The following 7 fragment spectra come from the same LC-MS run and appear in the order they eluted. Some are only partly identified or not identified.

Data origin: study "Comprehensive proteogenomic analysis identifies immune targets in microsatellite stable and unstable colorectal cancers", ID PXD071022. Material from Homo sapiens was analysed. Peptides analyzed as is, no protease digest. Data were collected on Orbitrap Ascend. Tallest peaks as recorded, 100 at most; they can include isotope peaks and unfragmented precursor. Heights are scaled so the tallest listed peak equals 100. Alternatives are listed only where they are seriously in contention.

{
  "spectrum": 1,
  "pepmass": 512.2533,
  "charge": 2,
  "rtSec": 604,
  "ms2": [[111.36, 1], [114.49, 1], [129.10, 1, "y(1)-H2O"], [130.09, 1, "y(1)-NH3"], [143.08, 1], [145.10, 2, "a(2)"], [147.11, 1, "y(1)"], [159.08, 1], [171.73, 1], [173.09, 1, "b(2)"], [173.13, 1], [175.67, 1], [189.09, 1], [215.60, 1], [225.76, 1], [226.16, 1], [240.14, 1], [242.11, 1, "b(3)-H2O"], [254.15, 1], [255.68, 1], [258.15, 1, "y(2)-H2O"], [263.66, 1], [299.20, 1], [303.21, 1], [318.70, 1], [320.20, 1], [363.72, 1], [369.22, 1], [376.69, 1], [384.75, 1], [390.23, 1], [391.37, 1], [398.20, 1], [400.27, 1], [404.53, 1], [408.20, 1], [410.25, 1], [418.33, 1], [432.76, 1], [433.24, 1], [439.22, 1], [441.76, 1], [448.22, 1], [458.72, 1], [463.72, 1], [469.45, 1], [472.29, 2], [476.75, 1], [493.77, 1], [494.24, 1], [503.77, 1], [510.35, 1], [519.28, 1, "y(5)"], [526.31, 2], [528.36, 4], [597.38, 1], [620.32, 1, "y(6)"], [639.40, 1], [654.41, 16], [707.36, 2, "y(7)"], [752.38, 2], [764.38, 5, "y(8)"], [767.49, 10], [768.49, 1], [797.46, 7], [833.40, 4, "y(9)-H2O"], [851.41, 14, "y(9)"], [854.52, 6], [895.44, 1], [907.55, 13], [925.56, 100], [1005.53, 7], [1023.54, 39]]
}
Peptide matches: {"ATSGSTGSVEK": "90%"}
PTMs: none
Theoretical neutral mass: 1022.4880 Da
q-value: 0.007

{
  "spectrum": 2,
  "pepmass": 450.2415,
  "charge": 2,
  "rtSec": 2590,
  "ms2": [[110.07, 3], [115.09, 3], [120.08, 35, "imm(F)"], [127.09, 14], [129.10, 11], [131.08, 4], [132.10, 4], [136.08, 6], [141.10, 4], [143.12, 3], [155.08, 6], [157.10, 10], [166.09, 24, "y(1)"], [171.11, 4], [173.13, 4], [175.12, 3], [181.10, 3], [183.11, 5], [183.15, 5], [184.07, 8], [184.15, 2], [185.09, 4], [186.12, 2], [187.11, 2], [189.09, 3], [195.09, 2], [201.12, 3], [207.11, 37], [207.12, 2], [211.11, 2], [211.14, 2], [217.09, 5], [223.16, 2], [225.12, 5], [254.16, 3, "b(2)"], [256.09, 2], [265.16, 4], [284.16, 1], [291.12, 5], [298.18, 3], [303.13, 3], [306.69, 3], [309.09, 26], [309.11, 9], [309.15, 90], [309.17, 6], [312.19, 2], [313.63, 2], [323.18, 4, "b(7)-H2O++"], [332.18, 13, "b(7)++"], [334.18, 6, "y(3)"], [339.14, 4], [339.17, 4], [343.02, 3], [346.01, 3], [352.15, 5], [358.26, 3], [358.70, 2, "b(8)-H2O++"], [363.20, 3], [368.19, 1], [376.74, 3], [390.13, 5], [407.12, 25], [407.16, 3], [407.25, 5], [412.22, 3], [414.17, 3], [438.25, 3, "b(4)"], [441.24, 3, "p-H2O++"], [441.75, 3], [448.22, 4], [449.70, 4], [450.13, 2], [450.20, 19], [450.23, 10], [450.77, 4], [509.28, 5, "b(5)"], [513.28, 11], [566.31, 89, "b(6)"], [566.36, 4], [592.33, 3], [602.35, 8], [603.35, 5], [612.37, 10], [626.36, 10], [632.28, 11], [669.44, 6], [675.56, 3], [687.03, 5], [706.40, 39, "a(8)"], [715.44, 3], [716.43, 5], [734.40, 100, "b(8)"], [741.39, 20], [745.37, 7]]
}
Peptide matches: {"RPPSAGPAF": "90%"}
PTMs: none
Theoretical neutral mass: 898.4661 Da
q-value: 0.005

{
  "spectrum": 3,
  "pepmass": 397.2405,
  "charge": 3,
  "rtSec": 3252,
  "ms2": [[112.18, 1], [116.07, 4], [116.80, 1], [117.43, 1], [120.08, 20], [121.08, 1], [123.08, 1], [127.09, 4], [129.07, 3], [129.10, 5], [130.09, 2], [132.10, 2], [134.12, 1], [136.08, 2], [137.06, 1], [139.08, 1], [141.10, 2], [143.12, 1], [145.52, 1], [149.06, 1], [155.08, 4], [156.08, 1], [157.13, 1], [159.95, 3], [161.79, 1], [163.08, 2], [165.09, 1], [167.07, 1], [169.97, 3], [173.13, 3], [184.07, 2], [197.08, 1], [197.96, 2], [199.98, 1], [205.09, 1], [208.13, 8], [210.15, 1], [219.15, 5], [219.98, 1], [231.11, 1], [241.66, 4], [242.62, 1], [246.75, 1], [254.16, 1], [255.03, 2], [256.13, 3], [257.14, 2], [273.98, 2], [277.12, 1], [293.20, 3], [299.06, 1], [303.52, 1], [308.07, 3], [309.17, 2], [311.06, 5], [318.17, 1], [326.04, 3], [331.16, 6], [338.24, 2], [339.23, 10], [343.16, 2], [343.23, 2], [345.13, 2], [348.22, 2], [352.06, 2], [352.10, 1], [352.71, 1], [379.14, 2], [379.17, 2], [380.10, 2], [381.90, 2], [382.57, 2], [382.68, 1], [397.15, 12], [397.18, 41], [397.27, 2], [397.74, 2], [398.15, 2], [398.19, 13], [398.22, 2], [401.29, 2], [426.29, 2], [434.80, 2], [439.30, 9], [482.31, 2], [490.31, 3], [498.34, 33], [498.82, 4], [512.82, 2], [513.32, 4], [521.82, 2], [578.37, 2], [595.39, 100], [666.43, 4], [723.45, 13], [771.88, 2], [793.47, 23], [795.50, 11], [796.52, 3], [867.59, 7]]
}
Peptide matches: unknown

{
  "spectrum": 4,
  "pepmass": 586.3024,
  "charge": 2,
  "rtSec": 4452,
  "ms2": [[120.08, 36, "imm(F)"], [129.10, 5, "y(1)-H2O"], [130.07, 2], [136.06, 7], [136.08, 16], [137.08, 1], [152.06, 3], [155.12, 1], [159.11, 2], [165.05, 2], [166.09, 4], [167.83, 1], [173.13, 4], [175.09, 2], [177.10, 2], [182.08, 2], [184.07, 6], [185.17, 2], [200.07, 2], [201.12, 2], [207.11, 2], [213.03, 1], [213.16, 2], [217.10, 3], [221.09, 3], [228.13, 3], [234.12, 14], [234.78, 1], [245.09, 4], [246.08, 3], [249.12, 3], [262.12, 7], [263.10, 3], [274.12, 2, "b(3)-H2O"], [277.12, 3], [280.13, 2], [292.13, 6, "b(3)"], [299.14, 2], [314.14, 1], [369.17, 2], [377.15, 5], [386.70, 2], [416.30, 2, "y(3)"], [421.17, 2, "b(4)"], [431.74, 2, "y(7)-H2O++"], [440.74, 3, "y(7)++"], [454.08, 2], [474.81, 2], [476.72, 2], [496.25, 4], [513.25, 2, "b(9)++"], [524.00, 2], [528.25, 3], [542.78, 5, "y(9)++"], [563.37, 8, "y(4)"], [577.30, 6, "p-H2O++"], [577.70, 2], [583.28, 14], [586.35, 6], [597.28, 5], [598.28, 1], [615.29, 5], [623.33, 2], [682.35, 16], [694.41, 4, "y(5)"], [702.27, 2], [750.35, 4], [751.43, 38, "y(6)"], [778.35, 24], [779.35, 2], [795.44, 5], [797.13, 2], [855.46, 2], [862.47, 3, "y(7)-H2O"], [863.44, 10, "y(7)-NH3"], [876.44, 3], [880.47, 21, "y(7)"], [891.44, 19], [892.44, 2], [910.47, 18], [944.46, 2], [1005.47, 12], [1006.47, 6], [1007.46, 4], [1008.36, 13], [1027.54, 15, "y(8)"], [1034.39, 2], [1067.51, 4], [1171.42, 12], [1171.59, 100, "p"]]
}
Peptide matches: {"SGFEGMFIRK": "99%"}
PTMs: none
Theoretical neutral mass: 1170.5856 Da
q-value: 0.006
Probably co-isolated: NFDIVSGTRY, 2+, precursor 586.29. Ions: y(1) 182.08, b(2) 262.12, b(3) 377.15, y(4) 496.25, y(5) 583.28, y(6) 682.35, y(7) 795.44, y(8) 910.47

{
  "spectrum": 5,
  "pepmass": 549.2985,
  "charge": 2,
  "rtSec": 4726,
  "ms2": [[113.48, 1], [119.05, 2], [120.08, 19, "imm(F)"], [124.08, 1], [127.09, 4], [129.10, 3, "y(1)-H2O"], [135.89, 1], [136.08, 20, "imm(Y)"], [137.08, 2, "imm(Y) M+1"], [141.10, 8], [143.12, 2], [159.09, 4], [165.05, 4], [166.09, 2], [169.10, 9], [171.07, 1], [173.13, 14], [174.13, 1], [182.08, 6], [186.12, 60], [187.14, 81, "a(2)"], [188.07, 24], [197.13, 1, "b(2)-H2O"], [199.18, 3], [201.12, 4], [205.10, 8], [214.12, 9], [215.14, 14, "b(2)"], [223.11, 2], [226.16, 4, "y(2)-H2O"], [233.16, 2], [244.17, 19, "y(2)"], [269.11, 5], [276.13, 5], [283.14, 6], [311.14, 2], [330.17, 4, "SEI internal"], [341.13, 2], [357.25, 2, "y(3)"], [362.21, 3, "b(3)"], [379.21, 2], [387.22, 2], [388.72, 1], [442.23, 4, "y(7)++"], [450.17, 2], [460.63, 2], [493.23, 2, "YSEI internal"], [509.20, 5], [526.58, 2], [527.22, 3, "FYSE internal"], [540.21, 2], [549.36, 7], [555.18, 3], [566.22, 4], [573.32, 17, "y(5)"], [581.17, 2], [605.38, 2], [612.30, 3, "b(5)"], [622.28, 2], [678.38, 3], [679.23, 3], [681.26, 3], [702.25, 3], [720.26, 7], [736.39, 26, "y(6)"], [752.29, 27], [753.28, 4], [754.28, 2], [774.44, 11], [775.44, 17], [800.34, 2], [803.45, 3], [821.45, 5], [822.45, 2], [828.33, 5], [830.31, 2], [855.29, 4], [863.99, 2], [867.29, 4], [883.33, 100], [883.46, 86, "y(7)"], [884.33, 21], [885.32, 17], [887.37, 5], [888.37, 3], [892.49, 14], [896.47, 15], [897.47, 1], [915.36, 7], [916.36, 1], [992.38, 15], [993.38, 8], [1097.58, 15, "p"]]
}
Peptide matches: {"TLFYSEIPK": "95%"}
PTMs: none
Theoretical neutral mass: 1096.5805 Da
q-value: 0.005

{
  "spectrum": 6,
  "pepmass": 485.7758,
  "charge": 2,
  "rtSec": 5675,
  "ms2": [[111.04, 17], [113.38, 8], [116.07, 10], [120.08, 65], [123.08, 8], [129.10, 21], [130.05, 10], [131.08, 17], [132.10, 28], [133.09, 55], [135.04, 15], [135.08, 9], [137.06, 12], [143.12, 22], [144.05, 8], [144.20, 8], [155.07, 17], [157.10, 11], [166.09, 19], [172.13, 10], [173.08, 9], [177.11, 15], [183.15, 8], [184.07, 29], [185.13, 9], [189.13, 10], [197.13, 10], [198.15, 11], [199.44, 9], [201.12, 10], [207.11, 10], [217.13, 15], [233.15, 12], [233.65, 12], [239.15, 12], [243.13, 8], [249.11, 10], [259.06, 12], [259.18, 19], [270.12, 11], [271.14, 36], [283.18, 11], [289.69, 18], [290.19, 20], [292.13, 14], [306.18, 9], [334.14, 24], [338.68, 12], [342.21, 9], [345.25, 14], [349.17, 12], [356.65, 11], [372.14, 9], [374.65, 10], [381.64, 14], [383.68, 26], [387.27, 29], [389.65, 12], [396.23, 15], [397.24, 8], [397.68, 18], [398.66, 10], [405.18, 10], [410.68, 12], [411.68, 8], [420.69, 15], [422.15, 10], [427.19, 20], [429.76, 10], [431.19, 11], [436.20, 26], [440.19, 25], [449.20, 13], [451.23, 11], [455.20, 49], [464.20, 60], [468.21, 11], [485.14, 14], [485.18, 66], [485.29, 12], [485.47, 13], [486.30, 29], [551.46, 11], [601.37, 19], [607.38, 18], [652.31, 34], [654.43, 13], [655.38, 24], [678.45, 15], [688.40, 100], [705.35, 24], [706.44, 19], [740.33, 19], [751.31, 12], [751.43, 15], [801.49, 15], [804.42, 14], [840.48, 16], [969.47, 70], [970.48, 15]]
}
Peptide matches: unidentified

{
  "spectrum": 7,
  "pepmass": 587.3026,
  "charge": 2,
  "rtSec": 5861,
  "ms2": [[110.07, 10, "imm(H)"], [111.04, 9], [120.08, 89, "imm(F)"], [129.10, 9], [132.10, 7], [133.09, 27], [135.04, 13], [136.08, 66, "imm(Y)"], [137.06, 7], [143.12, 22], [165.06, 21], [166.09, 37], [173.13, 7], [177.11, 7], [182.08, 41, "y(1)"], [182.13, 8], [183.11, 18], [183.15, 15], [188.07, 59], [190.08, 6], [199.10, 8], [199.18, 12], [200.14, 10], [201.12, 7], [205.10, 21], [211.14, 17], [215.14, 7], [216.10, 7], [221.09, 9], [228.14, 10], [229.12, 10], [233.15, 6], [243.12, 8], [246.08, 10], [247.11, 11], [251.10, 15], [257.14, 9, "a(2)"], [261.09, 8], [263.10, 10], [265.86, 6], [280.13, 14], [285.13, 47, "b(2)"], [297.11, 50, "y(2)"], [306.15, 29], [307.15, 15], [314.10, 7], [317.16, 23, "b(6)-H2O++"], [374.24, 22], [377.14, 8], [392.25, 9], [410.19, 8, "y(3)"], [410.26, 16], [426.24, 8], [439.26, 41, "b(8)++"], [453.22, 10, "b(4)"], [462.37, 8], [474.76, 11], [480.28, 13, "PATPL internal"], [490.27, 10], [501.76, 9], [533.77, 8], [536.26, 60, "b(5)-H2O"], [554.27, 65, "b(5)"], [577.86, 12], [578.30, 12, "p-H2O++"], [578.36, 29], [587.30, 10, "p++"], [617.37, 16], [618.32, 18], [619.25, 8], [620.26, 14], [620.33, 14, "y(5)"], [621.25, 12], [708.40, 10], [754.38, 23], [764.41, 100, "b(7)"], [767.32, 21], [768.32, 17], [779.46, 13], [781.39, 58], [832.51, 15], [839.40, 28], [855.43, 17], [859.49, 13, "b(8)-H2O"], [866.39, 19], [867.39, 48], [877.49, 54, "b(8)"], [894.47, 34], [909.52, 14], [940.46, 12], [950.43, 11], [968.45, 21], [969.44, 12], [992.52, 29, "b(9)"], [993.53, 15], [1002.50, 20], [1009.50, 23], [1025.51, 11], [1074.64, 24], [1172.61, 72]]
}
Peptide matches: {"HFPATPLLDY": "95%"}
PTMs: none
Theoretical neutral mass: 1172.5866 Da
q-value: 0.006